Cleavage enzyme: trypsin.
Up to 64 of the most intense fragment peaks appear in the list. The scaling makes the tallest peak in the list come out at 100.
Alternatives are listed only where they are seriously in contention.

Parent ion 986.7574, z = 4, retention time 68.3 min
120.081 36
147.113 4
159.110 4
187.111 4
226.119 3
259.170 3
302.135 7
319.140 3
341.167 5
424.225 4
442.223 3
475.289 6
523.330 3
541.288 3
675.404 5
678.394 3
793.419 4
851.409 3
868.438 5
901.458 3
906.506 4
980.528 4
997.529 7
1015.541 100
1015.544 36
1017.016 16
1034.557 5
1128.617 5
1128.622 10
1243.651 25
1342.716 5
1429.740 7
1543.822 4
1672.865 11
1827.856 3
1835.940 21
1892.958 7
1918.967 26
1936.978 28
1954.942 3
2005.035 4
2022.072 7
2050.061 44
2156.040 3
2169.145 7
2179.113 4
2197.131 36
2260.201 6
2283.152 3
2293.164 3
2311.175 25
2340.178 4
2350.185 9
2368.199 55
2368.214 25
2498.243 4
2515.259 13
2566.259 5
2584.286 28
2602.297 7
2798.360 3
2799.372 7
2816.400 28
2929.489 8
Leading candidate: LVQTVHDLQGTITHEYTLFNGFSVDLPQDTVNTLK, probability 0.99
Modified residues: none | Backbone bonds with an ion: 20 of 34 | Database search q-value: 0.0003 | Neutral mass: 3943.000 Da | Order taken from the database: L1-H6, G10-H14, P27-D29, T30-V31, N32-L34
Identified fragments:
120.081,F immonium
147.113,y1+
226.119,int(PQ)
302.135,int(SVD)
319.140,int(FNG)
475.289,y4+
523.330,b5-H2O+
675.404,y6+
678.394,b6+
793.419,b7+
901.458,y8-NH3+
906.506,b8+
997.529,y9-H2O+
1015.541,y9+
1017.016,b18-NH3++
1034.557,b9+
1128.622,y10+
1243.651,y11+
1342.716,y12+
1429.740,y13+
1543.822,b14+
1672.865,b15+
1835.940,b16+
1918.967,b17-H2O+
1936.978,b17+
2022.072,a18+
2050.061,b18+
2169.145,a19+
2179.113,b19-H2O+
2197.131,b19+
2293.164,b20-H2O+
2311.175,b20+
2350.185,b21-H2O+
2368.199,b21+
2498.243,b22-NH3+
2515.259,b22+
2584.286,b23-H2O+
2602.297,b23+
2798.360,b25-H2O+
2799.372,b25-NH3+
2816.400,b25+
2929.489,b26+